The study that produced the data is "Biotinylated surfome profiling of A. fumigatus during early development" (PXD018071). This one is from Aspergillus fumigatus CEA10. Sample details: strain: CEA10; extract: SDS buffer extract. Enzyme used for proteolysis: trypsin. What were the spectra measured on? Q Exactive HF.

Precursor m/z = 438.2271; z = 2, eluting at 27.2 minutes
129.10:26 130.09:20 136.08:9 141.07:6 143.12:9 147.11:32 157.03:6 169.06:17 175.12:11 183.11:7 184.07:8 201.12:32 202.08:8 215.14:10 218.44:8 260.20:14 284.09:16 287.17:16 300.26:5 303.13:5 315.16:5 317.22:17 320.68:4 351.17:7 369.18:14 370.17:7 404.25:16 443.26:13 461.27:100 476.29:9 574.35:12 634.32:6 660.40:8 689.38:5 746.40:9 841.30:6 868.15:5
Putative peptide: EGDIGSGLK - almost certain
Modifications: none; Mass error: +0.0 ppm; Cleavages seen: 8 of 8; Source protein: Translocon subunit (SEC61, A0A229XFY9); Location: 464-472; Observed mass: 874.440 Da; Residues whose order the peaks leave open: none
Assignments: 461.27: y5, 147.11: y1, 129.10: y1-H2O, 130.09: y1-NH3, 169.06: b2-H2O, 317.22: y3, 284.09: b3-H2O, 404.25: y4, 260.20: y2, 443.26: y5-H2O, 574.35: y6, 746.40: y8, 202.08: int GSG, 184.07: int GSG-H2O, 689.38: y7, 315.16: int IGSG